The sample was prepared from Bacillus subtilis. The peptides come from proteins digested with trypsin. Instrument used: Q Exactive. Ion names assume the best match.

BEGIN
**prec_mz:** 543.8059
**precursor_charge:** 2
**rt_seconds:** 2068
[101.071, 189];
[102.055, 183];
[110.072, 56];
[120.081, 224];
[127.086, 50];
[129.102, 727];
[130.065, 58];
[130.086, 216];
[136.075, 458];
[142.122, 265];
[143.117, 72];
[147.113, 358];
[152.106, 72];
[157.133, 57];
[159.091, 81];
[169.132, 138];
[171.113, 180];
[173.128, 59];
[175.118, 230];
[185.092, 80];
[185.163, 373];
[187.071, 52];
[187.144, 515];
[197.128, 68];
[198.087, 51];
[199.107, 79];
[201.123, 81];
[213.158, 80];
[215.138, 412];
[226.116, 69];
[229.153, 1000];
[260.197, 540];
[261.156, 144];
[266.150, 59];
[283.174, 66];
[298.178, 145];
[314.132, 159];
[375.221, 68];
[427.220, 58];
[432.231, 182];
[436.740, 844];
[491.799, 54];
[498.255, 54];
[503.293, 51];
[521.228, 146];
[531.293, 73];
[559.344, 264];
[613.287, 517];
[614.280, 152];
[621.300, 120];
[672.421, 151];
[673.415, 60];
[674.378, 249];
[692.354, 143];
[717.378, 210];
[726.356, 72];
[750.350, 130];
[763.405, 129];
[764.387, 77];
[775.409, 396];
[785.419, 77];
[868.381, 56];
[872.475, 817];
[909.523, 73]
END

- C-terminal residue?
  Lysine, K.

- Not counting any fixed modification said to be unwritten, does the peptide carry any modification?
  Nope.

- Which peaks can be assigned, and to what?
  y8++ at 436.740 | y8 at 872.475 | y1-H2O at 129.102 | y2 at 260.197 | internal PTDLAD at 613.287 | a2 at 187.144 | b2 at 215.138 | y7 at 775.409 | y1 at 147.113 | y5 at 559.344 | y6 at 674.378 | y1-NH3 at 130.086 | b2-H2O at 197.128 | y3 at 375.221 | internal PTDL at 427.220 | internal PTDLA at 498.255

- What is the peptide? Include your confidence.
  LTPTDLADIK
Certainty: 0.99